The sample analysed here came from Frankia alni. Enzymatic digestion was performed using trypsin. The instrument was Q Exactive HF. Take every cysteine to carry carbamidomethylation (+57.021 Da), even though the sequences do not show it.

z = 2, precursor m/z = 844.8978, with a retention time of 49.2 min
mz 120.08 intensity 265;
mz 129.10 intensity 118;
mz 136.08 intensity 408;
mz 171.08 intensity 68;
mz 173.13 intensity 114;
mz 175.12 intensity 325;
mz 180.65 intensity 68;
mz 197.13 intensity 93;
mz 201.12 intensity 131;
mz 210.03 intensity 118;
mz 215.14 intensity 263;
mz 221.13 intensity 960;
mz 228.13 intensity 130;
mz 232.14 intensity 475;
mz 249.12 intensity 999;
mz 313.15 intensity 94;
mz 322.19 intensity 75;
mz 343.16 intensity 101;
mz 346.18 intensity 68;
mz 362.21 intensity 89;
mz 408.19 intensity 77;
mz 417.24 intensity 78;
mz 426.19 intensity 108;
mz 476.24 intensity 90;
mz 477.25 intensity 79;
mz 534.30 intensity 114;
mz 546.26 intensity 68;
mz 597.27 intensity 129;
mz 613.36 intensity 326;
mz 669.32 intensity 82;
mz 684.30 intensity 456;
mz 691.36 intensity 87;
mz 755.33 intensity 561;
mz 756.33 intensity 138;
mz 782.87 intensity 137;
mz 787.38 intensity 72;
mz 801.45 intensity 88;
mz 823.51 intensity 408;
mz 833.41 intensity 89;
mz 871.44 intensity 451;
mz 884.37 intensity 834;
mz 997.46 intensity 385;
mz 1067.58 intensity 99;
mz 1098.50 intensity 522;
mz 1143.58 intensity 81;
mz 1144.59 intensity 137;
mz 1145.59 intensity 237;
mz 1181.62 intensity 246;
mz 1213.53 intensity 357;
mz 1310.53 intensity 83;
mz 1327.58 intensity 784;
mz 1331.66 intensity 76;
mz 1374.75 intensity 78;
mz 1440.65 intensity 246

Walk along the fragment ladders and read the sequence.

The precursor ion at m/z 844.8978 carries charge 2+, so its neutral mass is 1687.781 Da.

y ladder as read from the C-terminus, with water plus a proton (19.018) as the base:
y1 175.12: +156.10 = R
y2 232.14: +57.02 = G
y? 597.27: +365.13 = a stretch that the mass alone does not identify
y? 684.30: +87.03 = S
y? 755.33: +71.03 = A
y? 884.37: +129.04 = E
y? 997.46: +113.09 = L/I
y? 1098.50: +101.04 = T
y? 1213.53: +115.03 = D
y? 1327.58: +114.05 = N
y? 1440.65: +113.07 = L/I
Remaining mass between the last y ion and MH+: 248.14 = a stretch that the mass alone does not identify

Beginning at a proton (1.007), read the b ions from the N-terminus:
b2 249.12: +248.11 = a gap that may be F + T (this step gives no order)
b3 362.21: +113.09 = L/I
b4 476.24: +114.03 = N

So far the sequence reads <248.11>LNDTLEAS<365.13>GR, with masses in place of the unread parts. Read L as L or I.

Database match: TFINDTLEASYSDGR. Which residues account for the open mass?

- TF: calculated 248.116, observed 248.11
- YSD: calculated 365.122, observed 365.13
Total: 1687.769 Da calculated, 1687.781 Da from the precursor.

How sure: 0.90
Interpreted peaks:
imm F 120.08
imm Y 136.08
y1 175.12
TL-H2O internal 197.13
TL internal 215.14
a2 221.13
IN internal 228.13
y2 232.14
b2 249.12
IND internal 343.16
b3 362.21
b4 476.24
y5 597.27
y6 684.30
y7 755.33
y8 884.37
y9 997.46
y10 1098.50
y11 1213.53
y12-NH3 1310.53
y12 1327.58
y13 1440.65